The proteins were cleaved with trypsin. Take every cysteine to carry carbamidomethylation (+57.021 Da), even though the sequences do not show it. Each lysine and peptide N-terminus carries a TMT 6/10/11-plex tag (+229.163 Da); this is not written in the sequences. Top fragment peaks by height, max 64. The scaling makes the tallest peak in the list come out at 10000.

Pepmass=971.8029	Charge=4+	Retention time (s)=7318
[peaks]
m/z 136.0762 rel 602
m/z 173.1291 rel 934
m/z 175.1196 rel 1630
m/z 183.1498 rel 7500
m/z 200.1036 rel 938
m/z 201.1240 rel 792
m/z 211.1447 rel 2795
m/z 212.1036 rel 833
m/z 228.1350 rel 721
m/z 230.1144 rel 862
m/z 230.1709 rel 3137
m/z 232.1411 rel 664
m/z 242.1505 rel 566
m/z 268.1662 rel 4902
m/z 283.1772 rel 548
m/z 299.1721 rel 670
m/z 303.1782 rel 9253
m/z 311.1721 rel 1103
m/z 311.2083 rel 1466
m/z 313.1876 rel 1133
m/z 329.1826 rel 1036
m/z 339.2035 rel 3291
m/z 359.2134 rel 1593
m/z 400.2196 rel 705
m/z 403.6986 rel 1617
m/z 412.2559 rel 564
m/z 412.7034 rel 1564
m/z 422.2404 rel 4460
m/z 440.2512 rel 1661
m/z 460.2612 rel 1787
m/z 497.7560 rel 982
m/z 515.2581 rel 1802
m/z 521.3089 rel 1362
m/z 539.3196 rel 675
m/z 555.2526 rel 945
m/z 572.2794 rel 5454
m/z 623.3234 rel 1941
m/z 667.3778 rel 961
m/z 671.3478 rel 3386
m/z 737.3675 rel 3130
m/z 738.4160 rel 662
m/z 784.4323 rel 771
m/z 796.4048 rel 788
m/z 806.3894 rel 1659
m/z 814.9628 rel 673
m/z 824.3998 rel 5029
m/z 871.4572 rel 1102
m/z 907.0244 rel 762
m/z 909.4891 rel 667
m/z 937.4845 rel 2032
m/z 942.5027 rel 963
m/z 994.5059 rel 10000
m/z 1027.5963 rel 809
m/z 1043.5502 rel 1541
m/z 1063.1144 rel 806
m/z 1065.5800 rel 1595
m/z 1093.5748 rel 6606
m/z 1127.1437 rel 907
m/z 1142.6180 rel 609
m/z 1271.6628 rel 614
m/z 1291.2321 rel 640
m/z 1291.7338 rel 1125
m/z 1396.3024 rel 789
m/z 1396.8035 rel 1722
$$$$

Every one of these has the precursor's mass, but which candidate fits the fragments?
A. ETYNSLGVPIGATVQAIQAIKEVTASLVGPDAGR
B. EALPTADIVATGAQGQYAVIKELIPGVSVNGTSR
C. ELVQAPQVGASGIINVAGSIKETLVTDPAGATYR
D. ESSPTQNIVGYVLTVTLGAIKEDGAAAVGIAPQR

Best fit: A

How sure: very likely
Identified fragments: 136.0762 [imm. Y], 173.1291 [internal SL-CO], 175.1196 [y1], 183.1498 [internal PI-CO], 200.1036 [internal QA], 201.1240 [internal SL], 211.1447 [internal PI], 212.1036 [internal GAT-H2O], 228.1350 [internal VQ], 230.1144 [internal GAT], 230.1709 [cleaved tag], 232.1411 [y2], 242.1505 [internal IQ], 268.1662 [internal PIG], 299.1721 [internal VQA], 303.1782 [y3], 311.1721 [internal TVQ-H2O], 313.1876 [internal QAI], 329.1826 [internal TVQ], 339.2035 [internal PIGA], 359.2134 [b1], 400.2196 [internal ATVQ], 412.2559 [internal VQAI], 440.2512 [internal PIGAT], 460.2612 [b2], 515.2581 [y5], 539.3196 [internal PIGATV], 555.2526 [y6-NH3], 572.2794 [y6], 623.3234 [b3], 671.3478 [y7], 737.3675 [b4], 784.4323 [y8], 796.4048 [a5], 806.3894 [b5-H2O], 814.9628 [y14++], 824.3998 [b5], 871.4572 [y9], 907.0244 [y16++], 909.4891 [a6], 937.4845 [b6], 942.5027 [y10], 994.5059 [b7], 1027.5963 [y18++], 1043.5502 [y11], 1063.1144 [y19++], 1065.5800 [a8], 1093.5748 [b8], 1127.1437 [y20++], 1142.6180 [y12], 1271.6628 [y13], 1291.2321 [y24++], 1291.7338 [y24++ M+1], 1396.3024 [y26++], 1396.8035 [y26++ M+1]